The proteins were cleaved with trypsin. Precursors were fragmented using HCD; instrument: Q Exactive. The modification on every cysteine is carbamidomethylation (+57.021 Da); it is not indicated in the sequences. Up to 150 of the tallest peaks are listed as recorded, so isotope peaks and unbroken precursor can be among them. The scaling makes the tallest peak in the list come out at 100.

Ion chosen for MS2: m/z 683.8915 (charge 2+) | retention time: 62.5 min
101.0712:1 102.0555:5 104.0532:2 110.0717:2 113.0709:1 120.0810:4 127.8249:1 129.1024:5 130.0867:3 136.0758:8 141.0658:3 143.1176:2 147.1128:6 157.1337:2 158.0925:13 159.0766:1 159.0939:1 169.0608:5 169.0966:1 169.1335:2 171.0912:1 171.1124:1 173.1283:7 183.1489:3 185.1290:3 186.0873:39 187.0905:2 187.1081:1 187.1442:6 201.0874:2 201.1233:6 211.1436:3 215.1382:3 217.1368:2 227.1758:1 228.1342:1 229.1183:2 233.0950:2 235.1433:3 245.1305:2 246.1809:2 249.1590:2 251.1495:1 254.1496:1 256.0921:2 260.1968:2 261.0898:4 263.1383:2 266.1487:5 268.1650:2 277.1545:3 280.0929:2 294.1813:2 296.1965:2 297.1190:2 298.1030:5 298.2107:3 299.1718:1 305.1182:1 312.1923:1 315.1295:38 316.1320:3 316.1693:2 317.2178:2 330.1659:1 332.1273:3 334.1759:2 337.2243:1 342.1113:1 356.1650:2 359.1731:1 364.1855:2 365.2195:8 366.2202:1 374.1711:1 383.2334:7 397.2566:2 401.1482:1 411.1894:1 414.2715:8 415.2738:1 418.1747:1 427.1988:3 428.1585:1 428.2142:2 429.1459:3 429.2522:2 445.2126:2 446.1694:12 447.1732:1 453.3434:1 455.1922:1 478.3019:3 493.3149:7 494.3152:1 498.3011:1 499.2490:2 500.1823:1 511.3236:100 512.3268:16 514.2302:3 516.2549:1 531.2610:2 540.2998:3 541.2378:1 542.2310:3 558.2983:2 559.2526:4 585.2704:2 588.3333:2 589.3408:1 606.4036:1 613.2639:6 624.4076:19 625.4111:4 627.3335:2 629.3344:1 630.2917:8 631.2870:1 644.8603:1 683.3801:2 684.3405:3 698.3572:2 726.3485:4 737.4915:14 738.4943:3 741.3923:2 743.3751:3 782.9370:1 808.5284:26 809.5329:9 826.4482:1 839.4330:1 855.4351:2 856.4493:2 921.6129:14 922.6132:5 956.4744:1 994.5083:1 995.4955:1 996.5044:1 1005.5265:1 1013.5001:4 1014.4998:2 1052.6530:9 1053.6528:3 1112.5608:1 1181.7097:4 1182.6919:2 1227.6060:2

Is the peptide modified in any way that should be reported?
No, nothing to report.

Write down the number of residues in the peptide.
13 residues.

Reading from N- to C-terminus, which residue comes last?
Lysine [K].

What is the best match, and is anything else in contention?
{"NAEMLALLPPAVK": "99%"}

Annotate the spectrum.
| m/z | ion |
|---|---|
| 511.3236 | y5 |
| 186.0873 | b2 |
| 315.1295 | b3 |
| 808.5284 | y8 |
| 624.4076 | y6 |
| 512.3268 | y5 M+1 |
| 737.4915 | y7 |
| 921.6129 | y9 |
| 158.0925 | a2 |
| 446.1694 | b4 |
| 1052.6530 | y10 |
| 809.5329 | y8 M+1 |
| 414.2715 | y4 |
| 630.2917 | b6 |
| 365.2195 | internal PPAV |
| 147.1128 | y1 |
| 613.2639 | b6-NH3 |
| 102.0555 | imm E |
| 129.1024 | y1-H2O |
| 169.0608 | b2-NH3 |
| 266.1487 | internal PPA |
| 922.6132 | y9 M+1 |
| 298.1030 | b3-NH3 |
| 625.4111 | y6 M+1 |
| 559.2526 | b5 |
| 261.0898 | internal EM |
| 726.3485 | b7-NH3 |
| 743.3751 | b7 |
| 183.1489 | internal LP-CO |
| 1053.6528 | y10 M+1 |
| 738.4943 | y7 M+1 |
| 211.1436 | internal LP |
| 542.2310 | b5-NH3 |
| 316.1320 | b3 M+1 |
| 429.1459 | b4-NH3 |
| 332.1273 | internal AEM |
| 185.1290 | internal LA |
| 130.0867 | y1-NH3 |
| 298.2107 | internal LAL |
| 245.1305 | internal ML |
| 217.1368 | internal ML-CO |
| 187.0905 | b2 M+1 |
| 316.1693 | internal MLA |
| 445.2126 | internal AEML |
| 246.1809 | y2 |
| 201.0874 | internal AE |
| 104.0532 | imm M |
| 429.2522 | internal MLAL |
| 317.2178 | y3 |
| 233.0950 | internal EM-CO |
| 531.2610 | a5 |
| 157.1337 | internal LA-CO |
| 268.1650 | internal PAV |
| 356.1650 | internal EML-H2O |
| 297.1190 | b3-H2O |
| 143.1176 | internal AV-CO |
| 171.1124 | internal AV |
| 447.1732 | b4 M+1 |
| 374.1711 | internal EML |
| 169.0966 | internal PA |
| 428.1585 | b4-H2O |
| 227.1758 | internal LL |
| 366.2202 | internal PPAV M+1 |
| 415.2738 | y4 M+1 |
| 839.4330 | b8-NH3 |
| 159.0939 | a2 M+1 |
| 418.1747 | a4 |
| 541.2378 | b5-H2O |

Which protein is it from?
Nucleosome assembly protein 1-like 1 (PSYICH_LOCUS3152, A0A9P0G8K8), residues 46 to 58.